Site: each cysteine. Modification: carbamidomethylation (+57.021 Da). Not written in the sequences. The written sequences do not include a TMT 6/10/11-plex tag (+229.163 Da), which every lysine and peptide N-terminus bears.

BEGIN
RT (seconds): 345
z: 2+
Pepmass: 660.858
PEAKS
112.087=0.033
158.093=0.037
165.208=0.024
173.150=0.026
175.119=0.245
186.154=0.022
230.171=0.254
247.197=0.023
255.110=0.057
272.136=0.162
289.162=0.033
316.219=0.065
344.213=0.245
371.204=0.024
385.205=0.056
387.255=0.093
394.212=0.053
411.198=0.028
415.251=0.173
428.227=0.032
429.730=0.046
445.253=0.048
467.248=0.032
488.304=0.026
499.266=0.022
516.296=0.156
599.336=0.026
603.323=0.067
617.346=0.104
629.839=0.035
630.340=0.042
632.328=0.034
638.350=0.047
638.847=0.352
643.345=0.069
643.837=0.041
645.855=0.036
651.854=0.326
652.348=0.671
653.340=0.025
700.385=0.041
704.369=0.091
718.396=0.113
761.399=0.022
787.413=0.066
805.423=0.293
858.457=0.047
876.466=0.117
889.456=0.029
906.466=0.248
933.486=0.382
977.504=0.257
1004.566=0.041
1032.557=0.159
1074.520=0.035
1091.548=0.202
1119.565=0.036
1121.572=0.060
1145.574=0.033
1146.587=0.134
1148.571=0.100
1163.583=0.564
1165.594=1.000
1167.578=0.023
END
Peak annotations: y1 at 175.119, y2 at 289.162, y4 at 445.253, y6 at 603.323, y7 at 704.369, y9 at 906.466, y10 at 977.504, b1 at 344.213, b2 at 415.251, b3 at 516.296, b4 at 617.346, b5 at 718.396, b6 at 805.423, b7 at 876.466, b8 at 933.486, b9 at 1032.557, b10 at 1146.587, y1-NH3 at 158.093, y2-NH3 at 272.136, y3-NH3 at 371.204, y4-NH3 at 428.227, b4-H2O at 599.336, b5-H2O at 700.385, b6-H2O at 787.413, b7-H2O at 858.457, a1 at 316.219, a2 at 387.255, a3 at 488.304, a9 at 1004.566, prec-H2O++ at 651.854, prec-NH3++ at 652.348, immonium R-NH3 at 112.087, whole tag at 230.171
Candidate peptides:
1. NATTTSAGVNR, probability 0.99
Explained intensity: 60%; Bond coverage: 10 of 10; Organism: Chlamydomonas reinhardtii; Order not shown by the fragments: none

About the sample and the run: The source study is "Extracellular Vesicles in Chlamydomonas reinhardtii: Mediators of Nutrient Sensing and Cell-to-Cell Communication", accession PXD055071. Origin (species): Chlamydomonas reinhardtii. The sample: material: extracellular vesicles from culture medium. Digestion protease: trypsin. Run on Orbitrap Fusion, fragmented with HCD.